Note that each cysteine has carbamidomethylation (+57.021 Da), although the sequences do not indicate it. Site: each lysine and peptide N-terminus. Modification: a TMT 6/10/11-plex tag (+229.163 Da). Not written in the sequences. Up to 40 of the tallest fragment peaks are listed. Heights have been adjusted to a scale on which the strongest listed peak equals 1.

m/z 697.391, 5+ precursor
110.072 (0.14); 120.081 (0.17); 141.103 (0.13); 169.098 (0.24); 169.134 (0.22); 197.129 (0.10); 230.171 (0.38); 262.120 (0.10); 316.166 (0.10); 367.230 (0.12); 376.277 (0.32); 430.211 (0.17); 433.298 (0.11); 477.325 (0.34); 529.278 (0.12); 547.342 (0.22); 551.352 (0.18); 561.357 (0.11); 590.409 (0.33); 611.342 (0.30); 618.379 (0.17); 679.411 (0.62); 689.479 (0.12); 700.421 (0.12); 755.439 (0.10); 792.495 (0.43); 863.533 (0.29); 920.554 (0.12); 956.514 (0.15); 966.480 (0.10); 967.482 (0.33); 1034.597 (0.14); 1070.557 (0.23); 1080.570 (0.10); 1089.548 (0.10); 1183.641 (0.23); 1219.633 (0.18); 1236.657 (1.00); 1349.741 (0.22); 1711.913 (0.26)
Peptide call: HIAQLAGNSDLILPVPAFNVINGGSHAGNK (high)
Calculated monoisotopic mass: 3481.9200 Da
Matched intensity: 77%
Bond coverage: 17 of 29
Species: Homo sapiens
Precursor neutral mass: 3481.919 Da
Marked peaks:
110.072 imm. H
120.081 imm. F
141.103 int(PA-CO)
169.098 int(PA)
169.134 int(PV-CO)
197.129 int(PV)
230.171 intact tag
262.120 int(FN)
316.166 int(PAF)
367.230 b1
376.277 y1
430.211 int(PAFN)
529.278 int(PAFNV)
547.342 y3
551.352 b3
618.379 y4
679.411 b4
755.439 y5
792.495 b5
863.533 b6
920.554 b7
956.514 y8
1034.597 b8
1070.557 y9
1183.641 y10
1219.633 b10-NH3
1236.657 b10
1349.741 b11
1711.913 y15

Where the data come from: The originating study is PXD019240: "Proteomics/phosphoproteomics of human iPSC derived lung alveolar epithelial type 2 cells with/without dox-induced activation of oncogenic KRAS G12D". The sample under study is from Homo sapiens. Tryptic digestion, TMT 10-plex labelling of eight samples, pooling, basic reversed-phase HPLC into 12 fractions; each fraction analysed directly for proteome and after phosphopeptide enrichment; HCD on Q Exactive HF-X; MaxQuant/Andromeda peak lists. Recorded for this sample: strain: iPSC line with NKX2-1 GFP and SFTPC tdTomato reporters; material: iPSC-derived alveolar epithelial type 2 cells; genotype: doxycycline-inducible KRAS G12D in AAVS1; extract: whole proteome; tmt mix: doxycycline vs vehicle. The protease used was trypsin. Measured on Q Exactive HF-X. Charge deconvolution was applied to those fragments whose charge was readable.